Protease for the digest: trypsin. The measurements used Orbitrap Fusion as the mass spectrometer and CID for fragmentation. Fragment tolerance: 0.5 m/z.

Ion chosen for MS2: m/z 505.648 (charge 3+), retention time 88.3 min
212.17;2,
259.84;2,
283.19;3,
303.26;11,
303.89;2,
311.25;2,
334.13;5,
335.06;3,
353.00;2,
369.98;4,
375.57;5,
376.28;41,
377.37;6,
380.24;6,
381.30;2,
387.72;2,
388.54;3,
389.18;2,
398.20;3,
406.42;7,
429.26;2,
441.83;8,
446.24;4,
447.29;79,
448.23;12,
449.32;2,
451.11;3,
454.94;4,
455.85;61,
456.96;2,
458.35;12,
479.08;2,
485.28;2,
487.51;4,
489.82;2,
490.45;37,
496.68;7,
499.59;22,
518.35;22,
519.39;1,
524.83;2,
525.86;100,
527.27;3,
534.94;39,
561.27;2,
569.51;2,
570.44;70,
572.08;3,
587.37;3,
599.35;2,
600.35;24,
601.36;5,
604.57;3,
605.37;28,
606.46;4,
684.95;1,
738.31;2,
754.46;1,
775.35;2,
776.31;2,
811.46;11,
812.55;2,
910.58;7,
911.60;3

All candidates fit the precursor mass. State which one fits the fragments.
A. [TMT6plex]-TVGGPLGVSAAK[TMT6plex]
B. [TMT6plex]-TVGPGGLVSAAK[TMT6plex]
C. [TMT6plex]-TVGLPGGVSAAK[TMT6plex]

Option C, [TMT6plex]-TVGLPGGVSAAK[TMT6plex].

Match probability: 99%
Identified fragments:
mz,ion
376.28,y1+
447.29,y2+
518.35,y3+
605.37,y4+
458.35,y8++
600.35,b4+
754.46,b6+
811.46,b7+
406.42,b7++
910.58,b8+
455.85,b8++
534.94,b10++
570.44,b11++
587.37,y4-H2O+
490.45,b9-H2O++
525.86,b10-H2O++
303.26,a1+ or y4++
377.37,y1+ iso1
448.23,y2+ iso1
519.39,y3+ iso1
601.36,b4+ iso1
606.46,y4+ iso1
812.55,b7+ iso1
911.60,b8+ iso1